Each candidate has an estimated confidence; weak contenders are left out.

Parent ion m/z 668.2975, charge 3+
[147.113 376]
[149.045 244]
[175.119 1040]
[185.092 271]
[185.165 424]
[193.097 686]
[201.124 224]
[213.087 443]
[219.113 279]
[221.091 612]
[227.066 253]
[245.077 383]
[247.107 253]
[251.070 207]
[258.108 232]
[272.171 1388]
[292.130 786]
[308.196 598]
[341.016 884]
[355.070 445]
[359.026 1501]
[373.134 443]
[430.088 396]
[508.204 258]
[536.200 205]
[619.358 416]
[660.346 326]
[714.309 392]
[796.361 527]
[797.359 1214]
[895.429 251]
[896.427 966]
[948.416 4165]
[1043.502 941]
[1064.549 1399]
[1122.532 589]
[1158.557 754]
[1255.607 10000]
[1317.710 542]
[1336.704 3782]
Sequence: GAEDYPDPPIPHSYSSDR (high, 90%)
Mods: none | Formula: C87H123N23O32 | Explained intensity: 52% | Backbone bonds with an ion: 8 of 17 | Protein match: Sorbin and SH3 domain-containing protein 2 (SORBS2, O94875) | Position in protein: 1003-1020 | Species: Homo sapiens | Observed mass: 2001.871 Da | Residues the ladder does not order: G1-E3, P6-D7, P9-I10, P11-H12, S13-D17
Peak labels: y1 at 175.119; internal-PD-CO at 185.092; internal-PD at 213.087; internal-ED-H2O at 227.066; internal-ED at 245.077; b3 at 258.108; internal-PPI at 308.196; b4 at 373.134; a5 at 508.204; b5 at 536.200; y6 at 714.309; y8 at 948.416; y9-H2O at 1043.502; y10 at 1158.557; y11 at 1255.607

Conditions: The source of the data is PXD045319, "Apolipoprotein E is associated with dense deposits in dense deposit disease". Sampled organism(s): Homo sapiens. Sample details: material: laser-microdissected glomeruli (FFPE kidney biopsy); clinical group: C3 glomerulonephritis. Proteins were subjected to digestion with trypsin.